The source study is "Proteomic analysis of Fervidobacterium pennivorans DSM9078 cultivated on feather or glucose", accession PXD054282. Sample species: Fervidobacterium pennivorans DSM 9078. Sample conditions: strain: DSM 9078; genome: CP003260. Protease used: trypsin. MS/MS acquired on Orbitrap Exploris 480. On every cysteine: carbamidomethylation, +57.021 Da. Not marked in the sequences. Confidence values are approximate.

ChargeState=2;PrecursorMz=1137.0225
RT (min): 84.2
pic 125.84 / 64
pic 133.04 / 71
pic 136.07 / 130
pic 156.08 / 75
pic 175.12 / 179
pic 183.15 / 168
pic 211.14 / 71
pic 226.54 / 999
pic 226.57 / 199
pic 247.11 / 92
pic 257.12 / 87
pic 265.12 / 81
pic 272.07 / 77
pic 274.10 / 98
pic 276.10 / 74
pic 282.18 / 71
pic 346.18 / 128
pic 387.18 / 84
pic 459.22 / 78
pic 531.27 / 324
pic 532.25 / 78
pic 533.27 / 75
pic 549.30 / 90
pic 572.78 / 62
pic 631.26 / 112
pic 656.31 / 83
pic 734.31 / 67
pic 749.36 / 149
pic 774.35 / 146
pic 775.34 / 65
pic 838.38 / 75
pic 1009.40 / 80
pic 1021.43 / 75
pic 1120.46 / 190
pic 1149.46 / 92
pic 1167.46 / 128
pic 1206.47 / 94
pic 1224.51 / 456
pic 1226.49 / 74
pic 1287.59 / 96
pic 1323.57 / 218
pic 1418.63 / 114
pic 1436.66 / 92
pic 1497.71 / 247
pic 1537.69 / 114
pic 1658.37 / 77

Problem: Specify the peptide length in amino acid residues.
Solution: It has 21 residues.

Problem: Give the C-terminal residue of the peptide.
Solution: Residue: histidine (H).

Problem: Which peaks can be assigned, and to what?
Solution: 156.08 y1, 257.12 y2, 459.22 y4, 631.26 y6, 1009.40 y9, 1167.46 y11, 1224.51 y12, 1323.57 y13, 1436.66 y14, 1537.69 y15, 265.12 b2, 1149.46 y11-H2O, 1418.63 y14-H2O, 247.11 b2-H2O, 346.18 b3-H2O, 387.18 internal TVAD, 136.07 imm. Y

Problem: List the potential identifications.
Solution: YTVADWTIVGGTYNTGDTTTH
Confidence: 99%
Alternatives: none in contention